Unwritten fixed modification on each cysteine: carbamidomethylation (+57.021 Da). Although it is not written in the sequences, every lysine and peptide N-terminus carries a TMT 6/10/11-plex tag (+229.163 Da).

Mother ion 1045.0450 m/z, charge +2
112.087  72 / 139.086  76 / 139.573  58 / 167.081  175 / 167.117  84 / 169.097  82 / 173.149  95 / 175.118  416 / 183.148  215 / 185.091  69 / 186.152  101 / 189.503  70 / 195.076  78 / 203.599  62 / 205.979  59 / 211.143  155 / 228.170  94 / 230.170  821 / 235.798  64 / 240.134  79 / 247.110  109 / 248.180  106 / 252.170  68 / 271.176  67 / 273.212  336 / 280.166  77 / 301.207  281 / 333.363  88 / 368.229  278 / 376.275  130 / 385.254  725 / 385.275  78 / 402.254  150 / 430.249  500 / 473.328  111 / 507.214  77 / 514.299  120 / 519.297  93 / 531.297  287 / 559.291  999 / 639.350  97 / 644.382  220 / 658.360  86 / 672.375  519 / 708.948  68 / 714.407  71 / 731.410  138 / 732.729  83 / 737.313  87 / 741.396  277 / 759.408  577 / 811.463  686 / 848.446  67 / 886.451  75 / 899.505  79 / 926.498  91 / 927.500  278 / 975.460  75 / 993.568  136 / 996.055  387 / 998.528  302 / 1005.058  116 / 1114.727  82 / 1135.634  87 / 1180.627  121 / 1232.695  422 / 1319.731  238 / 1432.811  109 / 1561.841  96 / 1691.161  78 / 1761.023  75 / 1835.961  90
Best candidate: AEELSPAALS[Phospho]PSLEPIR [high]
Theoretical neutral mass: 2088.0707 Da | Precursor mass error: +2.3 ppm | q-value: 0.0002 | Protein: Rho guanine nucleotide exchange factor 5 (ARHGEF5, Q12774) | Protein's organism: Homo sapiens | Neutral mass: 2088.075 Da
Explained peaks: {"175.118": "y1", "385.254": "y3", "514.299": "y4", "714.407": "y6", "811.463": "y7", "301.207": "b1", "430.249": "b2", "559.291": "b3", "672.375": "b4", "759.408": "b5", "927.500": "b7", "998.528": "b8", "271.176": "y2-NH3", "368.229": "y3-NH3", "993.568": "y9-H3PO4", "1135.634": "y11-H3PO4", "1232.695": "y12-H3PO4", "1319.731": "y13-H3PO4", "1432.811": "y14-H3PO4", "1561.841": "y15-H3PO4", "741.396": "b5-H2O", "1180.627": "b10-H3PO4", "273.212": "a1", "402.254": "a2", "531.297": "a3", "644.382": "a4", "731.410": "a5", "899.505": "a7", "996.055": "precursor-H3PO4++", "167.081": "int. SP-H2O", "169.097": "int. PA", "183.148": "int. PI-CO", "185.091": "int. SP", "211.143": "int. PI", "240.134": "int. PAA", "112.087": "imm(R-NH3)", "230.170": "whole tag"}

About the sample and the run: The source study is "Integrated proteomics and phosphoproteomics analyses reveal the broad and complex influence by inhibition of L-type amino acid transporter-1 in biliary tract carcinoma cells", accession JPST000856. The sample under study is from Homo sapiens. Conditions of this sample: strain: HuCCT1; material: biliary tract cancer cells; extract: IMAC phosphopeptide enrichment. Proteins were subjected to digestion with trypsin. Spectrometer: Q Exactive.